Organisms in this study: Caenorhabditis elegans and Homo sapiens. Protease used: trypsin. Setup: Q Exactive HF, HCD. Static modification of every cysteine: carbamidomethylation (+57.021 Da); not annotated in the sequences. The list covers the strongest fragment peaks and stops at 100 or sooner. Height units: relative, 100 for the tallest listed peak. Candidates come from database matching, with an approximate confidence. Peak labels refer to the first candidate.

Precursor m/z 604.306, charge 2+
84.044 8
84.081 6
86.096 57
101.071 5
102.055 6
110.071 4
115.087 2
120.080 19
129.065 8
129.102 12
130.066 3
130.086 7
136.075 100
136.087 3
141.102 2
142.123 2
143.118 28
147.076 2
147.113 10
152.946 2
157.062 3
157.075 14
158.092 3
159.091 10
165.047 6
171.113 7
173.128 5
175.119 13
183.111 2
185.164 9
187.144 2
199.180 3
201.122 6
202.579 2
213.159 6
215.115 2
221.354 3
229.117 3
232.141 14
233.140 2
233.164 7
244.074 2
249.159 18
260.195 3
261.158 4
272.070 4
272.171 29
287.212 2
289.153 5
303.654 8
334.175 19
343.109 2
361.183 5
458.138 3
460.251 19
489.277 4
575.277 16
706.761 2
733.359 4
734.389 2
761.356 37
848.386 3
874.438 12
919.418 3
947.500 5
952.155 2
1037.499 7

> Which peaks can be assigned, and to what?
175.12,y1
232.14,y2
361.18,y3
460.25,y4
575.28,y5
761.36,y6
874.44,y7
1037.50,y8
171.11,b2
334.18,b3
158.09,y1-17
215.12,y2-17
143.12,a2
201.12,int(VE-28)
229.12,int(VE)
84.04,Imm-E-18
86.10,Imm-L/I
102.06,Imm-E
136.08,Imm-Y
159.09,Imm-W

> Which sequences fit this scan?
* GIYLWDVEGR (99%)

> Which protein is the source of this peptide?
Ornithine aminotransferase, mitochondrial (OAT, P04181, Homo sapiens), residues 67 to 76.